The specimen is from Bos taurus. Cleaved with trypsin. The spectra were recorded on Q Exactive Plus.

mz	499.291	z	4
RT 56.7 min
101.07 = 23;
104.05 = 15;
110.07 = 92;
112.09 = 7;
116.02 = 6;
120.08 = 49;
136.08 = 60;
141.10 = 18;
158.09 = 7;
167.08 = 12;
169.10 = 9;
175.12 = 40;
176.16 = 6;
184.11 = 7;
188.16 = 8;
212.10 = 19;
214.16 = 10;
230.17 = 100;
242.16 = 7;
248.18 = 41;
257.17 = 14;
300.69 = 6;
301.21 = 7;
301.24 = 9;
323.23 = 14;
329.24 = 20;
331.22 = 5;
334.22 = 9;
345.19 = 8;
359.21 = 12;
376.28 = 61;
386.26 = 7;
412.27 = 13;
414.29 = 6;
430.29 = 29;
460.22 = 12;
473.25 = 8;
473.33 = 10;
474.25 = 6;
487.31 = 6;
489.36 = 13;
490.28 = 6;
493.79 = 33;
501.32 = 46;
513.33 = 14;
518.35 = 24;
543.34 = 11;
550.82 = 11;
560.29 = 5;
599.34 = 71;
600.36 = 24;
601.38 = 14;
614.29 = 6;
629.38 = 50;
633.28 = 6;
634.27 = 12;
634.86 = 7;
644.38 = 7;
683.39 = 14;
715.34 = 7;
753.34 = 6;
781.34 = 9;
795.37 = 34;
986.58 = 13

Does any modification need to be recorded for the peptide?
Yes, it carries a TMT 6/10/11-plex tag on the N-terminus and a TMT 6/10/11-plex tag on K13.

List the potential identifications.
1. (tmt)-VTAQPAPNPEDLK(tmt)R: high

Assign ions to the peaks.
101.07  imm. Q
112.09  imm. R-NH3
158.09  y1-NH3
175.12  y1
230.17  tag ion
301.24  a1
323.23  y3^2
329.24  b1
412.27  b2-H2O
430.29  b2
473.33  a3
493.79  y6^2
501.32  b3
550.82  y7^2
599.34  y8^2
601.38  a4
629.38  b4
634.86  y9^2
683.39  y10^2
986.58  y6

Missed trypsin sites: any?
After K13; 1 in total.

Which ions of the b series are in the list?
b1, b2, b3 and b4.

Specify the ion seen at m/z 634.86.
The signal at m/z 634.86 is annotated y9^2: the last 9 residues (APNPEDLKR), charge 2+.